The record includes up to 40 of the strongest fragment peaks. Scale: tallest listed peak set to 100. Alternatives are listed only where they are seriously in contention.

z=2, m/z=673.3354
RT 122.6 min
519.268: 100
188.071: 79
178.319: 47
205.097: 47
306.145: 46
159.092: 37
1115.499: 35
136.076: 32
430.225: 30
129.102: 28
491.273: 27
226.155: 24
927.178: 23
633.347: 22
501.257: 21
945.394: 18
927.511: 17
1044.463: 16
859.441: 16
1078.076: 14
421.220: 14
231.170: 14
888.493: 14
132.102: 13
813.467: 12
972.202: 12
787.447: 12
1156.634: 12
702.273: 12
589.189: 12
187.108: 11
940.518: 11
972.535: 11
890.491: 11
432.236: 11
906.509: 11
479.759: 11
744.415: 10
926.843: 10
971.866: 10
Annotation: {"159.09": "W immonium", "1115.50": "b10", "945.39": "b8", "1044.46": "b9", "231.17": "y2", "132.10": "y1", "702.27": "b6", "589.19": "b5"}
Likeliest peptide: DDGWDIKDVAVL - secure, 99%
Formula: C60H92N14O21 | Monoisotopic mass: 1344.6561 Da | Error: +0.1 ppm | Bonds covered: 6 of 11 | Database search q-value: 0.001 | Source protein: CD5 antigen-like (CD5L, O43866) | Location: 50-61 | Taxon: Homo sapiens

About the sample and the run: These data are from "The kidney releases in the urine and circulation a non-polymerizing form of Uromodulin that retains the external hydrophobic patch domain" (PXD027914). The sample was sourced from Homo sapiens. The protease used was chymotrypsin. Fragmented by HCD.